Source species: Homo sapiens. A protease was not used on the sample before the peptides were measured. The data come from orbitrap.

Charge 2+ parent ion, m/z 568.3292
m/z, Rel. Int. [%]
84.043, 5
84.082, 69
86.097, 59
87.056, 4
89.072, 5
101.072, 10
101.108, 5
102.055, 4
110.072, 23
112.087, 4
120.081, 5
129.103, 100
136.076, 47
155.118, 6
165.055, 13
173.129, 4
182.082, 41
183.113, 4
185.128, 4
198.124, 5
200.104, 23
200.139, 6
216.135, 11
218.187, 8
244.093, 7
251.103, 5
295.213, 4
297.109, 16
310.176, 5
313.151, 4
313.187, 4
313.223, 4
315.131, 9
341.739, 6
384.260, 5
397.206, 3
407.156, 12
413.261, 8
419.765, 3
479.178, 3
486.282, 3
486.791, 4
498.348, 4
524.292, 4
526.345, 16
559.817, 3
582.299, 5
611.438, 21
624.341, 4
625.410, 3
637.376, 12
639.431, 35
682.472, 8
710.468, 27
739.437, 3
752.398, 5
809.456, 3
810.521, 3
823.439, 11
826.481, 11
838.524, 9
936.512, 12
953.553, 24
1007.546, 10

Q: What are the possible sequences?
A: KAIAQLNSKY, 0.99

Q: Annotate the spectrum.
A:
- 84.082: immonium K-NH3
- 86.097: immonium L/I
- 87.056: immonium N
- 101.072: immonium Q
- 101.108: a1
- 136.076: immonium Y
- 182.082: y1
- 183.113: b2-NH3
- 200.139: b2
- 295.213: b3-H2O
- 310.176: y2
- 313.187: internal-IAQ
- 313.223: b3
- 384.260: b4
- 397.206: y3
- 559.817: prec-NH3++
- 624.341: y5
- 625.410: b6
- 739.437: b7
- 752.398: y6
- 809.456: b8-NH3
- 823.439: y7
- 826.481: b8
- 936.512: y8
- 1007.546: y9
Looks chimeric with: RQKLIAQDY/2 at m/z 567.82, with y2 297.109, b3 413.261, b4 526.345, b5 639.431, b6 710.468, b7 838.524, b8 953.553